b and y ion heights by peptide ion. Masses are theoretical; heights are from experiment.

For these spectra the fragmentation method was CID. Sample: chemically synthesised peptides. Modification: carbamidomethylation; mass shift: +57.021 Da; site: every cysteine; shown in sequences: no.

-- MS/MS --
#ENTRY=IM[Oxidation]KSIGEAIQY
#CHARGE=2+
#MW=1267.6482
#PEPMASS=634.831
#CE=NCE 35
182.081; 100 = y1
261.127; 900 = b2
310.140; 3301 = y2
389.222; 600 = b3
423.224; 1500 = y3
476.254; 800 = b4
480.265; 1801 = b9^2
494.261; 1500 = y4
504.772; 200 = y9^2
544.294; 10000 = b10^2
578.289; 500 = y10^2
589.338; 2400 = b5
623.304; 300 = y5
646.359; 500 = b6
680.325; 1801 = y6
775.402; 3999 = b7
793.409; 600 = y7
846.439; 2100 = b8
880.441; 700 = y8
959.523; 6602 = b9
1008.536; 2400 = y9
1087.582; 400 = b10
1155.571; 200 = y10

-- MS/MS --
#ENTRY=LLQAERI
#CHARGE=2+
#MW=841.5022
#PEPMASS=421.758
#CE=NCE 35
132.102; 200 = y1
227.175; 3799 = b2
288.203; 700 = y2
308.674; 3701 = y5^2
355.234; 1801 = b3
356.211; 1500 = b6^2
365.216; 900 = y6^2
417.246; 200 = y3
488.283; 4600 = y4
555.314; 100 = b5
616.341; 10000 = y5
711.415; 800 = b6
729.425; 400 = y6

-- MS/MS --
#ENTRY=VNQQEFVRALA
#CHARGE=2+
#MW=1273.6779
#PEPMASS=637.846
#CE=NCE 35
342.177; 100 = b3
430.277; 1700 = y4
470.236; 200 = b4
501.262; 600 = b8^2
529.346; 400 = y5
531.291; 400 = y9^2
536.780; 4900 = b9^2
588.312; 200 = y10^2
593.322; 10000 = b10^2
599.278; 300 = b5
676.414; 600 = y6
746.347; 300 = b6
805.457; 500 = y7
845.415; 900 = b7
933.515; 400 = y8
1001.516; 500 = b8
1061.574; 200 = y9
1072.553; 900 = b9

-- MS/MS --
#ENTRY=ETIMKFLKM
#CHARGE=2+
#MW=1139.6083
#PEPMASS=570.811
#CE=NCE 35
231.098; 1200 = b2
278.153; 3201 = y2
302.162; 133 = b5^2
344.182; 1866 = b3
375.696; 2000 = b6^2
391.237; 1200 = y3
399.224; 933 = y6^2
432.238; 400 = b7^2
455.766; 3467 = y7^2
475.222; 1600 = b4
496.286; 10000 = b8^2
506.290; 4666 = y8^2
538.306; 6934 = y4
603.317; 533 = b5
666.401; 3867 = y5
750.385; 933 = b6
797.441; 5068 = y6
863.470; 5200 = b7
910.525; 2932 = y7
991.565; 2267 = b8

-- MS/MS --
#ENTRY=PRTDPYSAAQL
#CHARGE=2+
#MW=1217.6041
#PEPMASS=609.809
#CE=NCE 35
254.161; 100 = b2
260.160; 600 = y2
331.198; 400 = y3
355.209; 300 = b3
402.235; 200 = y4
409.196; 200 = b7^2
444.714; 1400 = b8^2
470.236; 2700 = b4
480.233; 2000 = b9^2
544.262; 10000 = b10^2
567.289; 100 = b5
730.352; 900 = b6
749.383; 1801 = y7
817.384; 800 = b7
888.421; 1899 = b8
959.458; 2700 = b9
1087.517; 200 = b10

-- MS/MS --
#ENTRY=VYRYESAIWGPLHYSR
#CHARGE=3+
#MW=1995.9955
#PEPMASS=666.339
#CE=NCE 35
262.151; 500 = y2
263.139; 200 = b2
281.640; 900 = y4^2
338.182; 300 = y5^2
386.709; 3501 = y6^2
399.693; 300 = b6^2
415.219; 3899 = y7^2
419.240; 400 = b3
425.214; 2800 = y3
435.211; 300 = b7^2
491.753; 400 = b8^2
508.259; 7100 = y8^2
562.273; 3999 = y4
564.801; 700 = y9^2
582.303; 400 = b4
584.793; 1300 = b9^2
600.320; 500 = y10^2
613.304; 3101 = b10^2
643.836; 1000 = y11^2
661.830; 200 = b11^2
675.357; 1100 = y5
708.357; 200 = y12^2
711.346; 1100 = b5
718.372; 400 = b12^2
772.410; 8999 = y6
786.902; 2200 = b13^2
789.889; 300 = y13^2
798.378; 300 = b6
829.432; 10000 = y7
867.939; 2800 = y14^2
869.415; 5601 = b7
911.949; 800 = b15^2
949.471; 200 = y15^2
982.499; 8901 = b8
1015.511; 4500 = y8
1128.595; 200 = y9
1168.579; 2000 = b9
1225.600; 2000 = b10
1435.737; 300 = b12

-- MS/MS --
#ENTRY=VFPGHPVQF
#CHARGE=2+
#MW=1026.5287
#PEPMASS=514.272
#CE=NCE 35
166.086; 1300 = y1
247.144; 3000 = b2
294.145; 300 = y2
391.203; 10000 = y7^2
401.218; 100 = b4
431.732; 3000 = b8^2
464.737; 600 = y8^2
490.266; 600 = y4
538.277; 400 = b5
684.346; 200 = y6
734.398; 300 = b7
781.399; 9902 = y7
862.457; 3301 = b8

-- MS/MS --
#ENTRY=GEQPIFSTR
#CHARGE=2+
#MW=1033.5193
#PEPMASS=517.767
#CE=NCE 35
187.071; 1100 = b2
276.167; 300 = y2
312.179; 200 = y5^2
315.130; 2500 = b3
360.706; 100 = y6^2
363.199; 1200 = y3
412.183; 200 = b4
424.735; 4199 = y7^2
489.256; 4199 = y8^2
510.267; 1400 = y4
525.267; 300 = b5
623.351; 200 = y5
672.335; 900 = b6
720.404; 10000 = y6
759.367; 800 = b7
848.462; 1300 = y7

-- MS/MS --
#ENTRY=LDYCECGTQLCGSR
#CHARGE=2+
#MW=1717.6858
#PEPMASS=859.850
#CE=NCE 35
262.151; 200 = y2
319.172; 2200 = y3
392.182; 500 = b3
479.203; 7100 = y4
519.726; 100 = y9^2
552.212; 900 = b4
584.248; 100 = y10^2
592.287; 7100 = y5
664.263; 2600 = y11^2
681.255; 2200 = b5
720.346; 4399 = y6
745.795; 10000 = y12^2
803.308; 700 = y13^2
821.393; 2300 = y7
841.286; 4299 = b6
878.415; 7598 = y8
898.307; 600 = b7
999.355; 1500 = b8
1038.446; 8599 = y9
1127.413; 2800 = b9
1167.488; 5000 = y10
1240.497; 3301 = b10
1327.519; 1700 = y11
1400.528; 1801 = b11
1457.549; 300 = b12
1490.582; 100 = y12
1544.581; 600 = b13

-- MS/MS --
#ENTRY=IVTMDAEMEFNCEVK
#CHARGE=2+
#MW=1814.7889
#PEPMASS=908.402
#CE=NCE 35
314.207; 600 = b3
375.224; 500 = y3
445.248; 200 = b4
528.728; 200 = y8^2
535.254; 3000 = y4
560.275; 1200 = b5
593.249; 200 = y9^2
628.768; 200 = y10^2
631.312; 1500 = b6
649.297; 7002 = y5
686.281; 300 = y11^2
751.802; 500 = y12^2
760.355; 2900 = b7
796.366; 10000 = y6
802.326; 6499 = y13^2
851.860; 700 = y14^2
891.395; 4500 = b8
925.408; 9102 = y7
1020.438; 3799 = b9
1056.449; 9502 = y8
1167.506; 3301 = b10
1185.491; 5898 = y9
1256.529; 3601 = y10
1281.549; 1700 = b11
1371.556; 4299 = y11
1441.580; 1100 = b12
1502.596; 1100 = y12
1570.622; 1100 = b13
1603.644; 1899 = y13
1669.691; 3101 = b14

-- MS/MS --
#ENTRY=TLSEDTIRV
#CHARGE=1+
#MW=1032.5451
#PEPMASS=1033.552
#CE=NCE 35
387.271; 700 = y3
431.214; 100 = b4
488.319; 10000 = y4
546.241; 600 = b5
603.346; 4800 = y5
647.288; 700 = b6
732.389; 400 = y6
760.372; 400 = b7
819.421; 1000 = y7
916.473; 5400 = b8
932.505; 500 = y8

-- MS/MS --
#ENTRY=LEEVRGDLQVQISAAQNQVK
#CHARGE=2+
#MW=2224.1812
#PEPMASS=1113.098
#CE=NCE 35
374.240; 300 = y3
471.245; 600 = b4
488.283; 900 = y4
570.306; 100 = b10^2
616.341; 1000 = y5
627.346; 1000 = b5
634.336; 200 = b11^2
684.367; 400 = b6
687.378; 1600 = y6
713.904; 400 = y13^2
758.416; 1500 = y7
769.912; 100 = b14^2
771.418; 200 = y14^2
799.394; 7402 = b7
805.431; 400 = b15^2
845.448; 6099 = y8
869.460; 500 = b16^2
877.979; 800 = y16^2
912.479; 2000 = b8
926.482; 400 = b17^2
927.513; 5200 = y17^2
958.532; 2700 = y9
990.511; 1000 = b18^2
992.035; 3899 = y18^2
1040.045; 1200 = b19^2
1040.537; 4700 = b9
1056.556; 1200 = y19^2
1086.590; 2500 = y10
1139.605; 4800 = b10
1185.659; 1801 = y11
1267.664; 5098 = b11
1313.717; 1000 = y12
1380.748; 10000 = b12
1426.801; 5098 = y13
1467.780; 2200 = b13
1538.817; 3899 = b14
1541.828; 200 = y14
1598.850; 1100 = y15
1609.854; 3501 = b15
1737.913; 2400 = b16
1754.951; 200 = y16
1851.956; 1000 = b17
1980.015; 700 = b18

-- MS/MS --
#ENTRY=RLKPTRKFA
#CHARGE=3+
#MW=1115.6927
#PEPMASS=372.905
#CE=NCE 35
237.123; 1738 = y2
248.174; 869 = b4^2
270.192; 1738 = b2
360.214; 10000 = y6^2
398.287; 5649 = b3
424.261; 1304 = y7^2
440.796; 8259 = b7^2
514.330; 3042 = b8^2
521.319; 869 = y4
622.367; 869 = y5
719.420; 2173 = y6

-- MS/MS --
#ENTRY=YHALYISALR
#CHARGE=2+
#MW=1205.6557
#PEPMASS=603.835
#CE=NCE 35
301.130; 5498 = b2
359.240; 300 = y3
372.167; 2600 = b3
446.272; 1000 = y4
485.251; 1200 = b4
522.303; 2400 = y9^2
559.356; 1600 = y5
648.314; 1000 = b5
722.420; 3401 = y6
761.398; 700 = b6
835.504; 3301 = y7
848.430; 200 = b7
906.541; 10000 = y8
919.467; 100 = b8
1032.551; 200 = b9